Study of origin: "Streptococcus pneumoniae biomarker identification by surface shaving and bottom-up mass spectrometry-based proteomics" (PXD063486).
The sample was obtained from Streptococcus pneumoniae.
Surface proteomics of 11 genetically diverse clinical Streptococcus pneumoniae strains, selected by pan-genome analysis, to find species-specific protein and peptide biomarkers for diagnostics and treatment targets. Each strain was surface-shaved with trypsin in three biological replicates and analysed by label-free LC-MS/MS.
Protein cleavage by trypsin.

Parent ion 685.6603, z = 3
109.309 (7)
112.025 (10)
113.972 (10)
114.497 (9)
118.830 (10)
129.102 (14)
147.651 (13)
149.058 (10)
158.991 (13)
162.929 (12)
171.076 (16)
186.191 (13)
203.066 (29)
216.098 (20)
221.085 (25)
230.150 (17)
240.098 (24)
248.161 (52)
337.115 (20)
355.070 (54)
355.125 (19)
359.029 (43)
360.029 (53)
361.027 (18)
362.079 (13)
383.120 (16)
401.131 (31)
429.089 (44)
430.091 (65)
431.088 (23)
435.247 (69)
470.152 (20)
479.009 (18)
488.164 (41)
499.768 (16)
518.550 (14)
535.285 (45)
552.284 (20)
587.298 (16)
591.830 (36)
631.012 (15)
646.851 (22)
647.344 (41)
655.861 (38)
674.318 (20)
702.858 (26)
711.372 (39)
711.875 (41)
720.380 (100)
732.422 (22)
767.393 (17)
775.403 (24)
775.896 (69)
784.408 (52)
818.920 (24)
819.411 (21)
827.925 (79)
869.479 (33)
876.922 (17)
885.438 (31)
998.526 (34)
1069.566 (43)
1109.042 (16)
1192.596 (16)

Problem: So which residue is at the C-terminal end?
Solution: Lysine, symbol K.

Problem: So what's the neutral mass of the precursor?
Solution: By the relation M = (m/z − 1.00728) × 3, M is 2053.959 Da.

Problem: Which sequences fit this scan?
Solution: {"(-17.03)-QSSDSQEQLAEHKNLETK": "99%"}

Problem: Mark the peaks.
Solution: 248.161 y2+, 732.422 y6+, 869.479 y7+, 435.247 y7++, 998.526 y8+, 499.768 y8++, 1069.566 y9+, 535.285 y9++, 591.830 y10++, 655.861 y11++, 720.380 y12++, 784.408 y13++, 827.925 y14++, 885.438 y15++, 401.131 b4+, 488.164 b5+, 129.102 y1-H2O+, 230.150 y2-H2O+, 646.851 y11-H2O++, 647.344 y11-NH3++, 711.372 y12-H2O++, 775.403 y13-H2O++, 775.896 y13-NH3++, 818.920 y14-H2O++, 819.411 y14-NH3++, 876.922 y15-NH3++, 383.120 b4-H2O+, 470.152 b5-H2O+, 171.076 a2+, 203.066 internal SD, 216.098 internal SQ, 711.875 y12-H2O++ iso1

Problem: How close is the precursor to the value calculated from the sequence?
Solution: The calculated value is m/z 685.6590, and the resulting error is +1.9 ppm.

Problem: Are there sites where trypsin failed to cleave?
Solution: It contains 1, located after K13.